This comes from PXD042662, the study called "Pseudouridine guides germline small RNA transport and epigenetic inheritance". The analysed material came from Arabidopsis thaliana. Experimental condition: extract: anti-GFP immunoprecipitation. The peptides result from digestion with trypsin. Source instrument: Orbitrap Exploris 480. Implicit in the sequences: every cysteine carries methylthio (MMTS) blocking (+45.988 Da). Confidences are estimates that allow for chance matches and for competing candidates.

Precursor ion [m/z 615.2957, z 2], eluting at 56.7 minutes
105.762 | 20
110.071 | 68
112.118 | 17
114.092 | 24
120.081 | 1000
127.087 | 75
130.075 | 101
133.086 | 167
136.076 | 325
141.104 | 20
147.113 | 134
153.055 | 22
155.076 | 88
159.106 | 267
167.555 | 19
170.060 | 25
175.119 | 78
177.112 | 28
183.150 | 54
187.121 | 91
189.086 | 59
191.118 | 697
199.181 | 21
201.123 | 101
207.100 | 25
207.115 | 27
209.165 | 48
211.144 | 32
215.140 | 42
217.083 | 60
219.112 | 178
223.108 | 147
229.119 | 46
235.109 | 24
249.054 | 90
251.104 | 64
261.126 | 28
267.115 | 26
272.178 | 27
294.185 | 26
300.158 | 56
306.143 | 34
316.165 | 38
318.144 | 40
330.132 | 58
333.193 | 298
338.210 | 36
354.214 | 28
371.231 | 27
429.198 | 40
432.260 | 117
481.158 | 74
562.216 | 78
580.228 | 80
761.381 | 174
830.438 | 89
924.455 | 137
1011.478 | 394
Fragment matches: 147.113 [y1 +K]; 333.193 [y2 +W]; 432.260 [y3 +V]; 761.381 [y6 +DDV]; 1011.478 [y8 +SY]; 219.112 [b2 +AF]; 306.143 [b3 +S]; 316.165 [y2-NH3]; 191.118 [a2]; 207.115 [FS-CO internal]; 223.108 [SY-CO internal]; 235.109 [FS internal]; 251.104 [SY internal]; 330.132 [DDV internal]; 429.198 [DDVV internal]; 481.158 [SYDD internal]; 120.081 [imm. F]; 136.076 [imm. Y]
Match: AFSYDDVVWK [high, 99%]
Elemental formula: C59H80N12O17
Calculated monoisotopic mass: 1228.5764 Da
Explained intensity: 62%
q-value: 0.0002
Protein: Octanoyltransferase LIP2, mitochondrial (LIP2, Q9SXP7)
Residues the ladder does not order: A1-F2, D5-V7